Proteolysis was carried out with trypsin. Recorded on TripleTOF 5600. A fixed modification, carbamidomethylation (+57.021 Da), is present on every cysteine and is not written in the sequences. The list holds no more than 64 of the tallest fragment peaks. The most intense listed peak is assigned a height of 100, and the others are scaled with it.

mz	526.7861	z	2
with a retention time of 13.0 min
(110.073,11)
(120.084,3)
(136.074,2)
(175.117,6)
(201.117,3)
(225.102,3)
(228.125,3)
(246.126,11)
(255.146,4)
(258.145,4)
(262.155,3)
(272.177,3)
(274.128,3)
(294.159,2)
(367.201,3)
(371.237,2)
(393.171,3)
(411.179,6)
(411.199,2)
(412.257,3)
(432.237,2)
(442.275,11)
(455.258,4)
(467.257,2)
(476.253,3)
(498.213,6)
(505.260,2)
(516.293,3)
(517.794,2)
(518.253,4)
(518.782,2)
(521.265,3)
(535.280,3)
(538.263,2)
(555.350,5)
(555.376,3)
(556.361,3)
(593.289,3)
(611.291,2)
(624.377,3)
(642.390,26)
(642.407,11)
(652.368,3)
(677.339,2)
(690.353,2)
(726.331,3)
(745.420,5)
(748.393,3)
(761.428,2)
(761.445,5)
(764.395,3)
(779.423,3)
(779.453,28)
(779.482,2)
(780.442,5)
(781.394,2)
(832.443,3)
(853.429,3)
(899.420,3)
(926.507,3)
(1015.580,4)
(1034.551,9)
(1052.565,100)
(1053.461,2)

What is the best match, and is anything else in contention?
CLHSIGLPR (99%)

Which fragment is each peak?
imm H (110.073), y1 (175.117), a2 (246.126), y2-NH3 (255.146), int(SIG) (258.145), y2 (272.177), b3-H2O (393.171), b3 (411.179), y4 (442.275), b4 (498.213), y5 (555.350), b5-H2O (593.289), b5 (611.291), y6-H2O (624.377), y6 (642.390), y7-H2O (761.445), y7 (779.453), b7 (781.394), precursor (1052.565)

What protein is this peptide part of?
phosphoenolpyruvate carboxykinase (GTP) (TcWFU_004686, A0ABR4Q7W2, Taenia crassiceps), residues 197 to 205 (not unique: other genes encoding it, 3).

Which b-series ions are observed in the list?
b3, b4, b5 and b7.

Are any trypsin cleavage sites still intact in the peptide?
Missed sites: 0.